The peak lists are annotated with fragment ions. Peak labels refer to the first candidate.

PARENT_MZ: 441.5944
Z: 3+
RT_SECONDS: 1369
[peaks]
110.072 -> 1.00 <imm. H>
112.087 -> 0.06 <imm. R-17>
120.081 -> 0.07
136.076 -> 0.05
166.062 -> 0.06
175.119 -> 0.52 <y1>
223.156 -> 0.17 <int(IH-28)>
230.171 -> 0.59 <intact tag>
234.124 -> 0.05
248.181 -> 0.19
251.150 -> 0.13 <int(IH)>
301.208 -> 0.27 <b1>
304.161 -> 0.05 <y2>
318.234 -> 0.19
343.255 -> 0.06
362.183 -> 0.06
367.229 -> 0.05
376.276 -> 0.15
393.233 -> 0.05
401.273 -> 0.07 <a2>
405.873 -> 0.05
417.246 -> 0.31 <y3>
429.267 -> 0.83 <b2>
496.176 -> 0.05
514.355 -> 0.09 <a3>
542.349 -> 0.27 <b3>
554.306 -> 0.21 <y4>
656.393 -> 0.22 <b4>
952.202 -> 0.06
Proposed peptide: (tmt)-AQINIHLER, probability 99%
Chemical formula: C55[13C]4H100N17[15N]O16 | Theoretical neutral mass: 1321.7669 Da | Backbone bonds with an ion: 8 of 8 | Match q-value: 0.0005 | Source protein: Lysosome membrane protein 2 isoform X1 (scarb2b, A0A2R8Q7M1) | Measured neutral mass: 1321.761 Da

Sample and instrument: The sample comes from Danio rerio. Conditions of this sample: material: liver; time: 21 days exposure. Enzymatic digestion was performed using trypsin. Instrument | Q Exactive.